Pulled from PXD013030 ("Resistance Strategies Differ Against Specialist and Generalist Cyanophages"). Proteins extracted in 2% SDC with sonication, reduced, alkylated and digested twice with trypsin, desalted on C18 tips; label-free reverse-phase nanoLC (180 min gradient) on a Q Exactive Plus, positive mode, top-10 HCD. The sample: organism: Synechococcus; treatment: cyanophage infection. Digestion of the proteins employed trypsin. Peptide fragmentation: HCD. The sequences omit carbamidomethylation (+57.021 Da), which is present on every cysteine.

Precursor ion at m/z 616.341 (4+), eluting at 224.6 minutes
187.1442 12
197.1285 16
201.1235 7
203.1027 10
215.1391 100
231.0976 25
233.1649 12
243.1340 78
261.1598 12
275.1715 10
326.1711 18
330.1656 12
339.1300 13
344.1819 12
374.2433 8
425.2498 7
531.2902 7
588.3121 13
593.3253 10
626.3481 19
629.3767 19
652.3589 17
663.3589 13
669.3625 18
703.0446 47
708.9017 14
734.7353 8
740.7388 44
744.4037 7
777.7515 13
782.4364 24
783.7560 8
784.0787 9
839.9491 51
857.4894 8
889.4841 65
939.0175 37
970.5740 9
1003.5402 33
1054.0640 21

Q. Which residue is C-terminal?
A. Lysine [K].

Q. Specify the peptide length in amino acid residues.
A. Residues: 22.

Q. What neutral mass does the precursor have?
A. 2461.335 Da, calculated as (m/z − 1.00728) × 4.

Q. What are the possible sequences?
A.
  LELTEVVDFLKNPDRFTAVGAK: 0.99

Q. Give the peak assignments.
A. 275.17 y3, 374.24 y4, 425.25 y8^2, 531.29 y10^2, 588.31 y11^2, 652.36 y12^2, 708.90 y13^2, 782.44 y14^2, 839.95 y15^2, 889.48 y16^2, 593.33 y16^3, 939.02 y17^2, 626.35 y17^3, 1003.54 y18^2, 669.36 y18^3, 1054.06 y19^2, 703.04 y19^3, 740.74 y20^3, 783.76 y21^3, 243.13 b2, 201.12 y2-NH3, 215.14 a2, 203.10 TE-CO internal, 231.10 TE internal, 233.16 FL-CO internal, 261.16 FL internal, 326.17 ELT-H2O internal, 330.17 TEV internal, 344.18 ELT internal

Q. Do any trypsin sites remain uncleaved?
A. Total missed: 2 (after K11 and R15).

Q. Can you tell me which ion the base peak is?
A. For m/z 215.1391, the assignment is a2: the first 2 residues (LE), charge 1+, minus CO.

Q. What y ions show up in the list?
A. y3, y4, y8, y10, y11, y12, y13, y14, y15, y16, y17, y18, y19, y20 and y21.